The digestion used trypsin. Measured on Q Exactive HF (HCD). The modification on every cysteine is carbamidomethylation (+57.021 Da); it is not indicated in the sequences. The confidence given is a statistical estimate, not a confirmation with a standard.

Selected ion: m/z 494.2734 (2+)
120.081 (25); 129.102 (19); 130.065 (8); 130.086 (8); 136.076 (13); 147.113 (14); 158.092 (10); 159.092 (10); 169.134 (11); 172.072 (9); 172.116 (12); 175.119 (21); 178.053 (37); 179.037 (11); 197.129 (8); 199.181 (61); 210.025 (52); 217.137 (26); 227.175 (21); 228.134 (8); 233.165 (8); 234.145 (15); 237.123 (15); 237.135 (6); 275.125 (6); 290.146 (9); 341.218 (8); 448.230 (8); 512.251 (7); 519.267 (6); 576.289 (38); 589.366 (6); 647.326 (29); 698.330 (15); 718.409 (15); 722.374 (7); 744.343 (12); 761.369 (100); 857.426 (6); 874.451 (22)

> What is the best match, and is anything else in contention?
ILNAGAWSR
Conf.: near certain, 99%
Close rivals: -

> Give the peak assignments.
| m/z | ion |
|---|---|
| 761.369 | y7 |
| 199.181 | a2 |
| 576.289 | y5 |
| 647.326 | y6 |
| 874.451 | y8 |
| 175.119 | y1 |
| 227.175 | b2 |
| 744.343 | y7-NH3 |
| 158.092 | y1-NH3 |
| 159.092 | W immonium |
| 341.218 | b3 |
| 448.230 | y3 |
| 228.134 | int(LN) |
| 857.426 | y8-NH3 |
| 519.267 | y4 |

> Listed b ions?
b2 and b3.

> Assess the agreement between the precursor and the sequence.
Referenced to the computed m/z of 494.2722, the error is +2.5 ppm.